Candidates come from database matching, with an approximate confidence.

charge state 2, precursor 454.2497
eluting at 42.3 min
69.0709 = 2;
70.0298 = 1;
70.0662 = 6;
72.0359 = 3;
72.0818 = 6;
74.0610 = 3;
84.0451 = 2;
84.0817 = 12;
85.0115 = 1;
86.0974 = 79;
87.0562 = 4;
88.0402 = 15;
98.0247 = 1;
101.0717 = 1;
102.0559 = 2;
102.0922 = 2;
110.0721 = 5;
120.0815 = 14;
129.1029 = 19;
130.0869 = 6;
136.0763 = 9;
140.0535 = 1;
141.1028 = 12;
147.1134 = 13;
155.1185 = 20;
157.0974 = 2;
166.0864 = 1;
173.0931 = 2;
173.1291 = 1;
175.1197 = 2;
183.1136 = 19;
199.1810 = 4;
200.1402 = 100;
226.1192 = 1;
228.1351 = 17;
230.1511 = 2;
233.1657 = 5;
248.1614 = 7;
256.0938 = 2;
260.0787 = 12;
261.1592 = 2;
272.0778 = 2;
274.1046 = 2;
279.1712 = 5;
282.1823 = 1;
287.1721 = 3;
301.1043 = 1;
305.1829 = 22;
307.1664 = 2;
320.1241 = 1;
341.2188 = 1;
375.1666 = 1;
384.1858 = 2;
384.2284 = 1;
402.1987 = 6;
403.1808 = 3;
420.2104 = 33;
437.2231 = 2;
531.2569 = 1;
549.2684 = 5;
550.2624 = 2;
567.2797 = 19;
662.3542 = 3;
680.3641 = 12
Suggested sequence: NIIFN[Deamidated]GTK - confident
Mods: deamidation on N5
Chemical formula: C41H66N10O13
Error: +4.1 ppm
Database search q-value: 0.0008
Labelled peaks:
200.1402  a2
86.0974  Imm-L/I
420.2104  y4
305.1829  y3
567.2797  y5
129.1029  y1-H2O
228.1351  b2
120.0815  Imm-F
147.1134  y1
680.3641  y6
84.0817  Imm-K-NH3
248.1614  y2
402.1987  y4-H2O
130.0869  y1-NH3
233.1657  IF-CO internal
549.2684  y5-H2O
87.0562  a1
403.1808  y4-NH3
662.3542  y6-H2O
74.0610  Imm-T
287.1721  y3-H2O
274.1046  N[Deamidated]GT internal
261.1592  IF internal
230.1511  y2-H2O
256.0938  N[Deamidated]GT-H2O internal
320.1241  FN[Deamidated]G internal
341.2188  b3

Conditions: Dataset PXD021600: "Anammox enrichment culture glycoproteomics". The study covers Candidatus Kuenenia stuttgartensis and Candidatus Brocadia sapporoensis. Proteins were subjected to digestion with trypsin. Instrument: Q Exactive, HCD.